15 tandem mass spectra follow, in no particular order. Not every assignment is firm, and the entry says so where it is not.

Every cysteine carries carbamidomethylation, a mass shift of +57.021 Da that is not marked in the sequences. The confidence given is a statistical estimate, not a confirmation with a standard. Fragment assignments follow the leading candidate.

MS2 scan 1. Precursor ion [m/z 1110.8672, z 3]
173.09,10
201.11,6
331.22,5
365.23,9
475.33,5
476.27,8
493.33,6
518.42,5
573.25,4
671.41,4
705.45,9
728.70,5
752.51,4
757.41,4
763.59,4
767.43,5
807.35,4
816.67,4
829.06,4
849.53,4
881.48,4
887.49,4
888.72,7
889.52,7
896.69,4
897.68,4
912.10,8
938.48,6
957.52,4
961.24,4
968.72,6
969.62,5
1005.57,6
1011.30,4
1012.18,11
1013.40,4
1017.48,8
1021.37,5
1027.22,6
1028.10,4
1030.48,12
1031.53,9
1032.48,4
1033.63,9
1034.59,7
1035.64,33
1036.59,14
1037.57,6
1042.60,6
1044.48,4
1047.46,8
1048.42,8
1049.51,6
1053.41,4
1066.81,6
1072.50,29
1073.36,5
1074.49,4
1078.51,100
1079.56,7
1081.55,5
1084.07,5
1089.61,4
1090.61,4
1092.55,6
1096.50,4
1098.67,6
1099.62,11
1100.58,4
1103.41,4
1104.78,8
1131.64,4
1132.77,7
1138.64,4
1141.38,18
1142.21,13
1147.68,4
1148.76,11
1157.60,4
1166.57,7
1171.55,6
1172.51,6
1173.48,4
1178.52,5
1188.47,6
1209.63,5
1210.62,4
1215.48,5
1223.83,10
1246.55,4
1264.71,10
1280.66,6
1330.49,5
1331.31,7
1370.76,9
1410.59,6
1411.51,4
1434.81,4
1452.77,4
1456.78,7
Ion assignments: a2 173.09, b2 201.11, y3 365.23, y4-H2O 475.33, y4-NH3 476.27, y4 493.33, b5 573.25, y6 705.45, y14-H3PO4^2 763.59, y16-H3PO4^2 912.10, y16^2 961.24, y9-H2O 1017.48, y9 1035.64, y9 iso1 1036.59, p-H3PO4^3 1078.51, y19-H3PO4^2 1098.67, b19-H3PO4^2 1099.62, p-H2O^3 1104.78, y19^2 1147.68, y21-H3PO4^2 1223.83, b22-H3PO4^2 1264.71, b24-H3PO4^2 or y23-H2O^2 1370.76, b25-H3PO4^2 1434.81, y13 1456.78
Top hit: SLENETLNK[+8.0142]EEDCHS[+79.9663]PTSK[+8.0142]PPK[+8.0142]PDQPLK[+8.0142], 95%

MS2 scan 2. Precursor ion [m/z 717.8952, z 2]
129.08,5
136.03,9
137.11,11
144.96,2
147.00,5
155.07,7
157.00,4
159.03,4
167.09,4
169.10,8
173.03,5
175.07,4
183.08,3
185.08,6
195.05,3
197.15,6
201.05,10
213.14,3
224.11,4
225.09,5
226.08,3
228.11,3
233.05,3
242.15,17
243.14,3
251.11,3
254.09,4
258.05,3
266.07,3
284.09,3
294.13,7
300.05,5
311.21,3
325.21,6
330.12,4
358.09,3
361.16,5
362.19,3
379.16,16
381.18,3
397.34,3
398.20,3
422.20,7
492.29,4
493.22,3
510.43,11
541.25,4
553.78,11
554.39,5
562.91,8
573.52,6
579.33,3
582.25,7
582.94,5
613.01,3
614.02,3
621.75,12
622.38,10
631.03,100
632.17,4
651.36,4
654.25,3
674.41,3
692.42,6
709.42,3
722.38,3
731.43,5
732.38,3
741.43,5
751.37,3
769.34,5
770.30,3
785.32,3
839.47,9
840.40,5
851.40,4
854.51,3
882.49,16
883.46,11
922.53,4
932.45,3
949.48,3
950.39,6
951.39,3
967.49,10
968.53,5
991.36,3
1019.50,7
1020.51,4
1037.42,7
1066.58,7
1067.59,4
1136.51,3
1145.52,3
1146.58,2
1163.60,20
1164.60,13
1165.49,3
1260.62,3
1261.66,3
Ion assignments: y1-H2O 137.11, a2 147.00, y1 155.07, b2-H2O 157.00, b2 175.07, y2-H2O 224.11, y2-NH3 225.09, y2 242.15, b3-H2O 254.09, y3-H2O 361.16, y3 379.16, y4 492.29, b6-NH3 579.33, y11-H2O^2 621.75, y11^2 631.03, y6 692.42, y7 839.47, y7 iso1 840.40, y8-H2O 949.48, y8 967.49, y8 iso1 968.53, y9 1066.58, y9 iso1 1067.59, y10 1163.60, y10 iso1 1164.60, y11 1260.62, y11 iso1 1261.66
Top hit: SSPPVQFSLLHSK[+8.0142], 99%

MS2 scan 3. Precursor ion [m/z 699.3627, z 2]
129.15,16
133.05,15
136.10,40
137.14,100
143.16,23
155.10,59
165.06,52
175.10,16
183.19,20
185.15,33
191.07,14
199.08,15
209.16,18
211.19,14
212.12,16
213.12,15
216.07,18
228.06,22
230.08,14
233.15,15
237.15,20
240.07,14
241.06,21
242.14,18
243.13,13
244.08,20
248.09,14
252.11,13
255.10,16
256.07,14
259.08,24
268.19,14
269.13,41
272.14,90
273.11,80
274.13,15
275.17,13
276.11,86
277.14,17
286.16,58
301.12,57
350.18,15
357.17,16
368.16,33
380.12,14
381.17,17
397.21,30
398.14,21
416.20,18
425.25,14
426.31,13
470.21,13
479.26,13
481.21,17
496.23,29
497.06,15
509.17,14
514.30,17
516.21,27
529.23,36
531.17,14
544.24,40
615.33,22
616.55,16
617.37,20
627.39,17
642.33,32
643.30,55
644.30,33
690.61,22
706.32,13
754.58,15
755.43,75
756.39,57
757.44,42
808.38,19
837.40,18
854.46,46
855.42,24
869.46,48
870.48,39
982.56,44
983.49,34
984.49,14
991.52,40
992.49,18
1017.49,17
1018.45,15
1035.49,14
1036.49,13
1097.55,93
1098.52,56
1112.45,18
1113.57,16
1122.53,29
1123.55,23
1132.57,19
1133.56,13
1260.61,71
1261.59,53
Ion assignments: y1-H2O 137.14, y1 155.10, a2 248.09, b2-NH3 259.08, y2-H2O 268.19, b2 276.11, y2 286.16, y3-H2O 397.21, y8^2 496.23, a4 516.21, y4 529.23, b4 544.24, a5 615.33, y5 642.33, b5 643.30, p-H2O^2 690.61, y6 755.43, y7 854.46, y7 iso1 855.42, b7 869.46, y8 991.52, y8 iso1 992.49, b9 1112.45, b9 iso1 1113.57, y9 1122.53, y9 iso1 1123.55
Top hit: FQMHVLLNEMK[+8.0142], 99%

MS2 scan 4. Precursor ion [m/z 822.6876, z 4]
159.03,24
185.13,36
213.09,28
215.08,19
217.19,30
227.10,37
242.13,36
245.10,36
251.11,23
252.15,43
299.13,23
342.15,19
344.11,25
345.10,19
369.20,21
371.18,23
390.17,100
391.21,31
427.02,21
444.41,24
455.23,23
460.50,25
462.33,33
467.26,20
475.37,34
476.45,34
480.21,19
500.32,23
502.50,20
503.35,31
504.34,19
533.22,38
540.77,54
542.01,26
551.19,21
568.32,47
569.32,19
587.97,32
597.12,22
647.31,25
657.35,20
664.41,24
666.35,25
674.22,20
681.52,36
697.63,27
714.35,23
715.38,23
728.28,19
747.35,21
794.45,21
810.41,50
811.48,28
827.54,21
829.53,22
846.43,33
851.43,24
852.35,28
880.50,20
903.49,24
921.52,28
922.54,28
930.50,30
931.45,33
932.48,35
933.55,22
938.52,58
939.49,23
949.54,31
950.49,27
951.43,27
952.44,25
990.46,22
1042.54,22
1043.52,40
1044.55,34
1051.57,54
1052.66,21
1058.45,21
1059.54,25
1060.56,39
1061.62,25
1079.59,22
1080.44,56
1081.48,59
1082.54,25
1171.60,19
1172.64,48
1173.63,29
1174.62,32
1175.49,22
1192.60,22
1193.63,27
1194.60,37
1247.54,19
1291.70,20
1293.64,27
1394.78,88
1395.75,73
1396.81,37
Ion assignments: -
Top hit: no reliable match

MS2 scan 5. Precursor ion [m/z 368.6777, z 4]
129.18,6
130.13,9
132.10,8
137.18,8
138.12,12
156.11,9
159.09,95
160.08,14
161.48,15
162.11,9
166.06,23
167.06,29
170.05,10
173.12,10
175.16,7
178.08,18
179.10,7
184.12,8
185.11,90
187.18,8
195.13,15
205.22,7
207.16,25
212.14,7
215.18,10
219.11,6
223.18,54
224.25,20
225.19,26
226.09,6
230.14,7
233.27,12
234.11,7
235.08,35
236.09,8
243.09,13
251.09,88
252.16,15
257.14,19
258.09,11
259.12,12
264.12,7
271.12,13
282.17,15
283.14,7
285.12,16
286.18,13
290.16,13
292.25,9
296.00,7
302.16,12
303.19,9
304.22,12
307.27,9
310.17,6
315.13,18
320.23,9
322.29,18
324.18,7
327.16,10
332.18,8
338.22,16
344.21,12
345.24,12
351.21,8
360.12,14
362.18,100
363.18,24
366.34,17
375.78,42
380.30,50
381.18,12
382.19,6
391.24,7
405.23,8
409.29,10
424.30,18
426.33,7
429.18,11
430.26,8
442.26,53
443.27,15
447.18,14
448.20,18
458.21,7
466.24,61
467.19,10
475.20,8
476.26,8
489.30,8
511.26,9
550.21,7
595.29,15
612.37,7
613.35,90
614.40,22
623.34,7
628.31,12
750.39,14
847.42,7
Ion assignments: y1 185.11, a2 223.18, b2 or y6^3 251.09, y2 322.29, y6^2 375.78, b3 380.30, b3 iso1 381.18, y3-H2O 391.24, y3 409.29, y7^2 424.30, y4-H2O 448.20, y4 466.24, y4 iso1 467.19, b4 511.26, y5-H2O 595.29, y5 613.35, y5 iso1 614.40, y6 750.39, y7 847.42
Top hit: HLEMNPHFGSHR[+10.0083], 99%

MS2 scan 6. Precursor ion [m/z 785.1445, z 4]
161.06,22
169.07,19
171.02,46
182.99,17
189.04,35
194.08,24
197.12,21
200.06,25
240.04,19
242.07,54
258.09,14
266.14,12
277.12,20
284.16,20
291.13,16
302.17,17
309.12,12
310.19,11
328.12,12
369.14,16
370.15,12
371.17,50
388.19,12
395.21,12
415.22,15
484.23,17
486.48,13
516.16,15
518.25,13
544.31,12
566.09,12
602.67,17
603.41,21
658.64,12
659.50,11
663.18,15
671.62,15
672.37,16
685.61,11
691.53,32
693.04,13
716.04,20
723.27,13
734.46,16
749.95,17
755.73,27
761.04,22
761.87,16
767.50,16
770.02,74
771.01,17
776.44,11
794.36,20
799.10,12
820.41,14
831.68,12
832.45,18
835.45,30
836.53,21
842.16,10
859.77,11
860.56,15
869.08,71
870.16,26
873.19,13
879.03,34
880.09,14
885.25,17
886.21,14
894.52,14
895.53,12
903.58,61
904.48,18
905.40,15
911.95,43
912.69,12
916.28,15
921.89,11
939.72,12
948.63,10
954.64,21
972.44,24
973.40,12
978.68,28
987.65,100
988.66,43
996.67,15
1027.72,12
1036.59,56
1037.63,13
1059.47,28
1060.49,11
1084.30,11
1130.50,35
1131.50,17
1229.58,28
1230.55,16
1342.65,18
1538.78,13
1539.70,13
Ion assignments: a2 161.06, b2-H2O 171.02, b2 189.04, b3-H2O 242.07, y2-H2O 266.14, y2 284.16, b4 388.19, b5 516.16, y5 663.18, y19^3 691.53, y6 734.46, b14^2 749.95, y14^2 770.02, y15^2 820.41, y7 835.45, y16^2 869.08, y17-H3PO4^2 903.58, y8 972.44, y8 iso1 973.40, y19-H3PO4^2 or y18^2 987.65, y19^2 1036.59, y9 1059.47, y9 iso1 1060.49, y10 1130.50, y10 iso1 1131.50, y11 1229.58, y11 iso1 1230.55, y12 1342.65, y14 1538.78, y14 iso1 1539.70
Top hit: STAQQELDGK[+8.0142]PAS[+79.9663]PTPVIVASHTANK[+8.0142]EEK[+8.0142], 95%

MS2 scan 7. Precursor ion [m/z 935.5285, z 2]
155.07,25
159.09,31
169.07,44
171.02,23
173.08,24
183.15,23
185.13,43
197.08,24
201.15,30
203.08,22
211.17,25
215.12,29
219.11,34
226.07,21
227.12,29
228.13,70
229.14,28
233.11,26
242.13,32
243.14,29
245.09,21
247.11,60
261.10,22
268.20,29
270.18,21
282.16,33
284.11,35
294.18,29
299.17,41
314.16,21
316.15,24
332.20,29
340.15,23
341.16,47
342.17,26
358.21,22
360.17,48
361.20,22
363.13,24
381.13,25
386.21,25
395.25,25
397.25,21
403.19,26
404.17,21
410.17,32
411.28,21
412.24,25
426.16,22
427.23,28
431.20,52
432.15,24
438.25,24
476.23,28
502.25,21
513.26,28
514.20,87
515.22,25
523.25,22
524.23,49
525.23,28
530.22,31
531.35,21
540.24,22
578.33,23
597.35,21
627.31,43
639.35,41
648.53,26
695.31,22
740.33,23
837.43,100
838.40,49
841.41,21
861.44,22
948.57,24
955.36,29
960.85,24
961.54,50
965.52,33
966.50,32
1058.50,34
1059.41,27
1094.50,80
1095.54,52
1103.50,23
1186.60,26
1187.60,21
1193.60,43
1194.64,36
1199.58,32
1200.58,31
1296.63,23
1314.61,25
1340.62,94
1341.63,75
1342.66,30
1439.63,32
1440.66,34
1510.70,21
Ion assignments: y1 185.13, a2 219.11, b2 247.11, y2 282.16, a3 332.20, b3 360.17, y3 395.25, a4 403.19, b4 431.20, a5 502.25, y4-H2O 524.23, b5 530.22, y10^2 597.35, y5 639.35, y6 740.33, y7 837.43, y7 iso1 838.40, y8 965.52, y9 1094.50, y9 iso1 1095.54, y10 1193.60, y10 iso1 1194.64, y11 1340.62, y11 iso1 1341.63, y12 1439.63, y12 iso1 1440.66, y13 1510.70
Top hit: VFLAVFVEQPTPFLPR[+10.0083], 99%

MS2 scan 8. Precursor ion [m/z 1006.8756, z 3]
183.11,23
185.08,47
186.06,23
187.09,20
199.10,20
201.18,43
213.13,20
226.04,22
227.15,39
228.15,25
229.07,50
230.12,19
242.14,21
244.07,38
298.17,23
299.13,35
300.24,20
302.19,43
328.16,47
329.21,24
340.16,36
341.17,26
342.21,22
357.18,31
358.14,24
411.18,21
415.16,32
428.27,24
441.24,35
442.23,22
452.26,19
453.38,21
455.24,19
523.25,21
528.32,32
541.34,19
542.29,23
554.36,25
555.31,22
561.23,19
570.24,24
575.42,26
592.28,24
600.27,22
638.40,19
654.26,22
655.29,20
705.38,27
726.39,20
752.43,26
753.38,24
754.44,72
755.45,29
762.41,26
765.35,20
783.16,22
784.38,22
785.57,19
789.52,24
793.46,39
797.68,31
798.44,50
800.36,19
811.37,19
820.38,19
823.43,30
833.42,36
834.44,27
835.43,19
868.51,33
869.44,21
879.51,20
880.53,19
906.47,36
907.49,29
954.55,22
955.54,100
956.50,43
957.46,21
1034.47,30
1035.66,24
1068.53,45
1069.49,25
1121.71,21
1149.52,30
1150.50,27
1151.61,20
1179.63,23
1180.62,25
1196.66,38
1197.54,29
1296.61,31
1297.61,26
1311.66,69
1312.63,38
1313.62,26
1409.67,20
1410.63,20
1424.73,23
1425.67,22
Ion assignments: y2 302.19, y3 415.16, b4 452.26, y4 528.32, b11^2 575.42, b13^2 705.38, y6 754.44, y6 iso1 755.45, b14^2 762.41, b8 793.46, b15^2 797.68, y7 868.51, y7 iso1 869.44, b9 906.47, y8 955.54, y8 iso1 956.50, b10 1034.47, b10 iso1 1035.66, y9 1068.53, y9 iso1 1069.49, b11 1149.52, b11 iso1 1150.50, y10-NH3 1179.63, y10 1196.66, y10 iso1 1197.54, b12 1296.61, b12 iso1 1297.61, y11 1311.66, y11 iso1 1312.63, b13 1409.67, b13 iso1 1410.63, y12 1424.73, y12 iso1 1425.67
Top hit: SK[+8.0142]LDQGGVIQDFINALDQLSNPELLFK[+8.0142], 99%

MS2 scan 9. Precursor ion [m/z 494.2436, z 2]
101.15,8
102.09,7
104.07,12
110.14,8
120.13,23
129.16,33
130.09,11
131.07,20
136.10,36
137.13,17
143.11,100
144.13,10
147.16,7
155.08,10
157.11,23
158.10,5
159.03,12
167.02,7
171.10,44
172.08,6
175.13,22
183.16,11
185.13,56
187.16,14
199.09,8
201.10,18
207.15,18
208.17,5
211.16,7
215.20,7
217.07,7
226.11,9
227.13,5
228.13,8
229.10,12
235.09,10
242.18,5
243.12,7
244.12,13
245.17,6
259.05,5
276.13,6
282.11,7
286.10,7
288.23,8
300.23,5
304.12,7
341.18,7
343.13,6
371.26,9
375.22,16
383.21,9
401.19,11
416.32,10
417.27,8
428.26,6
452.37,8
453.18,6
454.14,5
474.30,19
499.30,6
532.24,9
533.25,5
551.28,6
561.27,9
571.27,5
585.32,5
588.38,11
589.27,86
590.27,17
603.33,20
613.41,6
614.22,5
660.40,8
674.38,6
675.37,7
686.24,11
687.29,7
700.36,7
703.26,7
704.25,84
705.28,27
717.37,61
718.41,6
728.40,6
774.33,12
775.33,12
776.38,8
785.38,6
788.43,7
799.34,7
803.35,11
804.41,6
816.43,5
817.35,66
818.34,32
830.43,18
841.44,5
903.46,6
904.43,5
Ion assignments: immonium M 104.07, a2 143.11, b2 171.10, y1 185.13, y2-H2O 282.11, y2 300.23, a4 371.26, y3-H2O 383.21, y3 401.19, a5 428.26, y4 532.24, y5-H2O 571.27, y5 589.27, y5 iso1 590.27, y6-H2O 686.24, y6 704.25, y6 iso1 705.28, a8 775.33, b8-H2O 785.38, y7-H2O 799.34, b8 803.35, b8 iso1 804.41, y7 817.35, y7 iso1 818.34
Top hit: AVIDGMTDR[+10.0083], 99%

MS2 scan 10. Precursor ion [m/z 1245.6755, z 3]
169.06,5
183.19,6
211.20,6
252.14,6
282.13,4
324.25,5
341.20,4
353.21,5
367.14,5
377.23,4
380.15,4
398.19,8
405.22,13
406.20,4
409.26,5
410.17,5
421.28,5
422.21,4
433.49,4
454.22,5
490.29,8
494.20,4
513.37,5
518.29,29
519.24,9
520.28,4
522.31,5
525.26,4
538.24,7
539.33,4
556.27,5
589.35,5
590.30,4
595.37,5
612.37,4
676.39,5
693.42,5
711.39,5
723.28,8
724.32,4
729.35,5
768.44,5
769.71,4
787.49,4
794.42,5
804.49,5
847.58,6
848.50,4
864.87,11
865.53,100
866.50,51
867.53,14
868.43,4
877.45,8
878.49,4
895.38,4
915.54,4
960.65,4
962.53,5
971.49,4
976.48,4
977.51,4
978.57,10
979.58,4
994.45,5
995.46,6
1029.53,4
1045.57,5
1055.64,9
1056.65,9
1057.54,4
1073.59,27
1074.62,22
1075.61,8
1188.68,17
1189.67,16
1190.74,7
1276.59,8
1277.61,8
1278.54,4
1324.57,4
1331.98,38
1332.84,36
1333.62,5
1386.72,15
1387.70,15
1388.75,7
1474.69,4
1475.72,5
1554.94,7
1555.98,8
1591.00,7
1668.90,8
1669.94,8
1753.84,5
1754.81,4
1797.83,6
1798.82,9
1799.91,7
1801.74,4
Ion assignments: -
Top hit: no reliable match

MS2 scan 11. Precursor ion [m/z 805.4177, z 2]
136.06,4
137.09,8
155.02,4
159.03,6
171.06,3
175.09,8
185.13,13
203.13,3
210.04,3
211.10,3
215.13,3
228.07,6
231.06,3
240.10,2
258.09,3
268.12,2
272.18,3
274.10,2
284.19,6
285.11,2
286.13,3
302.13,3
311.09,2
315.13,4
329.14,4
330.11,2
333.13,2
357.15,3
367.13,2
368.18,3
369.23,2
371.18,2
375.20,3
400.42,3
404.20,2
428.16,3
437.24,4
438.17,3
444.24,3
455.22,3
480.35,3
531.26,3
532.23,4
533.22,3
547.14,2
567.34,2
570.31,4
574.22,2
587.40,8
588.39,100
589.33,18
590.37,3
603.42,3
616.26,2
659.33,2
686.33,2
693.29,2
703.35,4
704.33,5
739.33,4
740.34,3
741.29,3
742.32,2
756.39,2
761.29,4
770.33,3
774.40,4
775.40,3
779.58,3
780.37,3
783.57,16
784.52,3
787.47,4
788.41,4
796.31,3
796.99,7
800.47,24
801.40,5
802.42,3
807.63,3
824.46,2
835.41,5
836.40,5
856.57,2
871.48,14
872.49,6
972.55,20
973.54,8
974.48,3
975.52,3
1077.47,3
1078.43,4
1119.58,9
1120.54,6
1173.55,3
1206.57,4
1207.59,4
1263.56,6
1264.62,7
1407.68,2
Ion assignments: b2 159.03, y1 185.13, b3-H2O 228.07, b4-H2O 329.14, b5 404.20, y5 588.39, y5 iso1 589.33, y6-NH3 686.33, y6 703.35, b8 739.33, y7-NH3 783.57, y7-NH3 iso1 784.52, y7 800.47, y7 iso1 801.40, y8 871.48, y8 iso1 872.49, y9 972.55, y9 iso1 973.54, y10 1119.58, y10 iso1 1120.54, y11 1206.57, y11 iso1 1207.59, b15-H2O 1407.68
Top hit: ASSTGSFTAPDPGLK[+8.0142]R[+10.0083], 99%

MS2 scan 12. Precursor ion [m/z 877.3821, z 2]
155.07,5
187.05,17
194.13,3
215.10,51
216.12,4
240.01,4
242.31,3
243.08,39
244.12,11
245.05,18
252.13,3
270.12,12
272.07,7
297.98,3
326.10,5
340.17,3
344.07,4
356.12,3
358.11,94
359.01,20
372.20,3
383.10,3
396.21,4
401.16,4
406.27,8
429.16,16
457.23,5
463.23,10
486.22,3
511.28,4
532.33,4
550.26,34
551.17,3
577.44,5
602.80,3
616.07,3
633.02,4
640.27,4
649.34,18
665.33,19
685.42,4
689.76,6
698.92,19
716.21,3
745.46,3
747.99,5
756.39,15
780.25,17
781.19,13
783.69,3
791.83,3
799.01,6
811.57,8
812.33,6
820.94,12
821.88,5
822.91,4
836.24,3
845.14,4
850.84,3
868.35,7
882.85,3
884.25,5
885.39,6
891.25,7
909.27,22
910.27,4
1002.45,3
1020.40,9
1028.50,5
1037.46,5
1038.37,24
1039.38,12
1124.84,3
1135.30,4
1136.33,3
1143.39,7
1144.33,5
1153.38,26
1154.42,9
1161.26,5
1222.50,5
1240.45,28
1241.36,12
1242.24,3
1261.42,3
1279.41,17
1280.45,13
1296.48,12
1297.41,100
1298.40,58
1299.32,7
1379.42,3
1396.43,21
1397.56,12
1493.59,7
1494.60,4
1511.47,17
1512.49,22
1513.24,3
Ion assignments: y1 155.07, a2 215.10, b2 243.08, y2-H2O 252.13, y2 270.12, b3-H2O 340.17, b3 358.11, b3 iso1 359.01, y3 406.27, a4 429.16, b4 457.23, y4 463.23, a5 486.22, y5 550.26, y5 iso1 551.17, y12^2 649.34, y6 665.33, y13^2 698.92, b7 716.21, y14^2 756.39, y7 780.25, y15^2 820.94, b8 845.14, p-H2O^2 868.35, y8-H2O 891.25, y8 909.27, y8 iso1 910.27, y9-H2O 1020.40, y9 1038.37, y9 iso1 1039.38, y10-H2O 1135.30, y10 1153.38, y10 iso1 1154.42, y11-H2O 1222.50, y11 1240.45, y11 iso1 1241.36, y12-H2O 1279.41, y12 1297.41, y12 iso1 1298.40, y13-NH3 1379.42, y13 1396.43, y13 iso1 1397.56, y14-H2O 1493.59, y14 1511.47
Top hit: IEDVGSDEEDDSGK[+8.0142]DK[+8.0142], 99%

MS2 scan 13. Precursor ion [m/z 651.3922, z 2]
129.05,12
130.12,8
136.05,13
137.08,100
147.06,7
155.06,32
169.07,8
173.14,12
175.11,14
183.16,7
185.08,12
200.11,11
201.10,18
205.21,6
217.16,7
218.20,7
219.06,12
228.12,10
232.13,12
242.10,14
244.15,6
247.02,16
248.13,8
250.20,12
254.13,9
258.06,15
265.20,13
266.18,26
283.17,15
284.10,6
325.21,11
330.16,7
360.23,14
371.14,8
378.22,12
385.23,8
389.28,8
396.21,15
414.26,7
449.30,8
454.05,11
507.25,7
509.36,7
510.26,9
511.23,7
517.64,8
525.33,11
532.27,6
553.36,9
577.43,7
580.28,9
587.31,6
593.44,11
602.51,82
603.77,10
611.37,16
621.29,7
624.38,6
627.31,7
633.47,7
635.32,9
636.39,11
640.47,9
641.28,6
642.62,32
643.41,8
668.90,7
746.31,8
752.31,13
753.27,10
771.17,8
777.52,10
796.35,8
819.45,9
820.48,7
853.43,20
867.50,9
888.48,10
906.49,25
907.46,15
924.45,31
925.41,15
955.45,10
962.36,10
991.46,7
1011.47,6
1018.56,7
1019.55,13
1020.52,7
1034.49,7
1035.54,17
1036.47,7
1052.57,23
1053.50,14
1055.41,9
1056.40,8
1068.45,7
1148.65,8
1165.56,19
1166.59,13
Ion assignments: y1-H2O 137.08, y1 155.06, b2-H2O 232.13, b2 250.20, y2-H2O 265.20, y2 283.17, b3-H2O 360.23, b3 378.22, y3 396.21, b4 449.30, y4-H2O 507.25, y4 525.33, b5-H2O 532.27, y5-H2O 635.32, p-H2O^2 642.62, y6 752.31, b7 777.52, y7 853.43, b8-H2O 888.48, b8 906.49, y8 924.45, y8 iso1 925.41, b9 1019.55, b9 iso1 1020.52, y9-H2O 1034.49, y9-NH3 1035.54, y9-NH3 iso1 1036.47, y9 1052.57, y9 iso1 1053.50, y10-NH3 1148.65, y10 1165.56, y10 iso1 1166.59
Top hit: K[+8.0142]LQATVQELQK[+8.0142], 99%

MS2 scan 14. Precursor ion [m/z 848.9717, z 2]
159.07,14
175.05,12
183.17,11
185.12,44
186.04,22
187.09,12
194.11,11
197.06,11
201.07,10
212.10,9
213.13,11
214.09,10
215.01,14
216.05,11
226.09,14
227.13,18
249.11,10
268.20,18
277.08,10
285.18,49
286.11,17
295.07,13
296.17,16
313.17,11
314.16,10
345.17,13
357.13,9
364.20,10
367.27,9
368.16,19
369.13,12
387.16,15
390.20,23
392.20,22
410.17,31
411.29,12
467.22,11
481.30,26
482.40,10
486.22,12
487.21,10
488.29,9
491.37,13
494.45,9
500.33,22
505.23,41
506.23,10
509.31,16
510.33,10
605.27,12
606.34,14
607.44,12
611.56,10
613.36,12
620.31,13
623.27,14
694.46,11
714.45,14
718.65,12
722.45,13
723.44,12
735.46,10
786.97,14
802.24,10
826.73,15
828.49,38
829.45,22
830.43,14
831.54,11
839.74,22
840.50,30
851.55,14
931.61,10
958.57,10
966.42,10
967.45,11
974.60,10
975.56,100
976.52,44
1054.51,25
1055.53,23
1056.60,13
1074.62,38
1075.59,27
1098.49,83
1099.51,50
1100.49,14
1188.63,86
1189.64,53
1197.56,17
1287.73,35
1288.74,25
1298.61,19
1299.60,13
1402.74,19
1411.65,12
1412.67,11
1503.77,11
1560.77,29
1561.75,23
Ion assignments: y1 185.12, b2 194.11, y2-H2O 268.20, b3-H2O 277.08, b3 295.07, y3 387.16, b4-H2O 392.20, b4 410.17, b4 iso1 411.29, a5 481.30, y4 500.33, b5 509.31, b6-H2O 605.27, b6-NH3 606.34, y5 613.36, b6 623.27, y6 714.45, b7 722.45, y7 828.49, y7 iso1 829.45, y8-NH3 958.57, y8 975.56, y8 iso1 976.52, y9 1074.62, y9 iso1 1075.59, y10 1188.63, y10 iso1 1189.64, b11 1197.56, y11 1287.73, y11 iso1 1288.74, y12 1402.74, y13 1503.77, y14 1560.77, y14 iso1 1561.75
Top hit: K[+8.0142]GTDVNVFNTILTTR[+10.0083], 99%

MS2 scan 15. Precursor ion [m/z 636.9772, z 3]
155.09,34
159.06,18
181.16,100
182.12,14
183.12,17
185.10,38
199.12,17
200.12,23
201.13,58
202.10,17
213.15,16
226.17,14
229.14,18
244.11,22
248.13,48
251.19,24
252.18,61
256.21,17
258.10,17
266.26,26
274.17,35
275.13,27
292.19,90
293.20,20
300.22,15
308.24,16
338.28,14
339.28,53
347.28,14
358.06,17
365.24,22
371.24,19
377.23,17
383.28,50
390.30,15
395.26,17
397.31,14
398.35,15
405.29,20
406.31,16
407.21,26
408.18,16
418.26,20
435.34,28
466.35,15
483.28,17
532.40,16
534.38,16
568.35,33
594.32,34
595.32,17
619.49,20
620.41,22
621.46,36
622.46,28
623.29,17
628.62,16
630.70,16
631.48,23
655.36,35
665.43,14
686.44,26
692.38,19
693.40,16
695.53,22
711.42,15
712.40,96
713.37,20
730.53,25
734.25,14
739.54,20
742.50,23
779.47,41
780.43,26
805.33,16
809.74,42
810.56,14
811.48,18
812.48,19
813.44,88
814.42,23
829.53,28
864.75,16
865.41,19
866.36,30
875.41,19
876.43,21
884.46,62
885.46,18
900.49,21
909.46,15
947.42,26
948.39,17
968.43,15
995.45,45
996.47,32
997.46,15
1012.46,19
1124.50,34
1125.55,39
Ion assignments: y1 155.09, y2-H2O or b2-H2O 274.17, y2 292.19, y3 405.29, b3 407.21, y4 534.38, y5 621.46, y6 692.38, y12^2 695.53, y7 779.47, y7 iso1 780.43, y14^2 or b14^2 809.74, y9 995.45, y9 iso1 996.47, y10 1124.50
Top hit: YQDIEK[+8.0142]ESESASELHK[+8.0142], 99%

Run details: Sample from Homo sapiens. Tandem mass spectra were obtained on Orbitrap Fusion. Expect fragment mass errors of up to 0.5 m/z.